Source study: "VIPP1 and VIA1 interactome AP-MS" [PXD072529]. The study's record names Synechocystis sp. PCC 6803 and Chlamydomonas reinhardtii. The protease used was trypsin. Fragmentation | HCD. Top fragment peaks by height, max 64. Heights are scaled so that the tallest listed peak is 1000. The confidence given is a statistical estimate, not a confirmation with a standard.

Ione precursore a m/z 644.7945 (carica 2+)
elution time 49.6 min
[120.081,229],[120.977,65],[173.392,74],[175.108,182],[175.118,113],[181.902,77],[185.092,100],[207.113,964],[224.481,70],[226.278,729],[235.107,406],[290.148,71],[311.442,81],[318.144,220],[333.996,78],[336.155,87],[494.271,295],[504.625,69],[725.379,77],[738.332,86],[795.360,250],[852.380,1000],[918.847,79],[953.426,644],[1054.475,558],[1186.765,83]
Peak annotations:
120.081: immonium F
175.118: y1
207.113: a2
235.107: b2
318.144: b3-H2O
336.155: b3
494.271: y4
738.332: y6
795.360: y7
852.380: y8
953.426: y9
1054.475: y10
Suggested sequence: SFTTGGEDGYVR
Confidence: 0.99
Runners-up: n/a
Elemental formula: C55H81N15O21; Matched intensity: 73%; Backbone bonds with an ion: 7 of 11; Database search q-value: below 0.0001; Taxon: Chlamydomonas reinhardtii; Observed mass: 1287.574 Da